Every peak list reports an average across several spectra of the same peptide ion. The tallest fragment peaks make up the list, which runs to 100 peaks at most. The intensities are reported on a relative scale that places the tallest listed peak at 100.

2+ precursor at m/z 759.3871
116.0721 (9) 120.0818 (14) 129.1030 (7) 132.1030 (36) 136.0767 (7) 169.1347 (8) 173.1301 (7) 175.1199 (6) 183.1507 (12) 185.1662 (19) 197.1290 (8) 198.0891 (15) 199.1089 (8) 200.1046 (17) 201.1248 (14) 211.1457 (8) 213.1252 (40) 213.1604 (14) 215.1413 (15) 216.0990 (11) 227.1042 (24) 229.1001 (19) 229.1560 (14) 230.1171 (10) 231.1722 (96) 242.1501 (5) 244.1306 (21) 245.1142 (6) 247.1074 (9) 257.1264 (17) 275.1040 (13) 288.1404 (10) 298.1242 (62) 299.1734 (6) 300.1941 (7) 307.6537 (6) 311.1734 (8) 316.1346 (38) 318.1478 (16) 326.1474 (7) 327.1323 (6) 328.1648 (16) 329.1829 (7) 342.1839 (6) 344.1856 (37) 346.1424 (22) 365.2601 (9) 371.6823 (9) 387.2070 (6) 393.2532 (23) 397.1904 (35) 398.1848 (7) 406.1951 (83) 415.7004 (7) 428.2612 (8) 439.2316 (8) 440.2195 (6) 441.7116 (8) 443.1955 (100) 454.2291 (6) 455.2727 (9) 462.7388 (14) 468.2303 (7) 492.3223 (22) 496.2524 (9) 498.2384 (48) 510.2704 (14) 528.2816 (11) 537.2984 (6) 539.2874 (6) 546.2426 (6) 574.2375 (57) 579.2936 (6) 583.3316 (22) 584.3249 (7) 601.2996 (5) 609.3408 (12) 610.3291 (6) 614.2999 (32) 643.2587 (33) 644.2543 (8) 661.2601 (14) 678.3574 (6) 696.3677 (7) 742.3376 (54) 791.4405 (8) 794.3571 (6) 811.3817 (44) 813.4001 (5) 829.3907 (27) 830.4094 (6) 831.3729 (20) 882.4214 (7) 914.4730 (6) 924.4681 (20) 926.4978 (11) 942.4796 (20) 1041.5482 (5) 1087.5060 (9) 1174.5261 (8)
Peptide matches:
* Q[-17.0265]YAPMSVAQQSLVL (confidence 99%)
Calculated mass: 1516.7596 Da
Explained intensity: 37%
Bond coverage: 9 of 13
Protein match: ATP synthase subunit alpha (atpA, P0ABB0)
Location: 435-448
Taxon: Escherichia coli
Peak assignments: 443.1955 b4, 231.1722 y2, 298.1242 internal PMS-H2O, 574.2375 b5, 316.1346 internal PMS, 132.1030 y1, 643.2587 b6-H2O, 614.2999 internal PMSVAQ, 346.1424 b3, 831.3729 b8, 318.1478 a3, 328.1648 internal AQQ, 213.1604 y2-H2O, 275.1040 b2, 1087.5060 b10, 247.1074 a2, 644.2543 b6-H2O iso1, 311.1734 internal QSL-H2O, 1174.5261 b11, 136.0767 imm Y, 329.1829 internal QSL, 300.1941 internal SLV, 546.2426 a5, 299.1734 internal VAQ

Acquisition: The analysed material came from Escherichia coli. Fragmentation type: HCD.